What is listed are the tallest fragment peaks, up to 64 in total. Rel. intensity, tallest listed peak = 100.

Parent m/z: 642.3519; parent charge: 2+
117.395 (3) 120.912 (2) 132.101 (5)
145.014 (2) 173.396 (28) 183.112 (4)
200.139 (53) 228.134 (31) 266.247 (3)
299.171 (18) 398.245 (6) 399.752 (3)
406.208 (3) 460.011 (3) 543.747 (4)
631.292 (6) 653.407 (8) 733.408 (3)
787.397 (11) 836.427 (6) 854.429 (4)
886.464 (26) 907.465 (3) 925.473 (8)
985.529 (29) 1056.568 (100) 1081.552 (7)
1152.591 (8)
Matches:
- NIAVVRPDESAL | 99%
Modified residues: none
Calculated monoisotopic mass: 1282.6881 Da
Cleavages seen: 7 of 11
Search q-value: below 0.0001
Organism: Ferrimicrobium acidiphilum
Cleavage: one end was not made by the enzyme
Peak labels:
y1	132.101
a2	200.139
b2	228.134
b3	299.171
b4	398.245
y6	631.292
b6	653.407
y7	787.397
y8	886.464
y9	985.529
y10	1056.568
b10	1081.552
b11	1152.591

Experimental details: Species: Ferrimicrobium acidiphilum DSM 19497. Sample conditions: run type: fraction series; strain: DSM 19497; material: cells; fraction: basic reverse phase fraction 06. Proteolysis: trypsin. The instrument in this experiment was Orbitrap Fusion; ions were fragmented by HCD.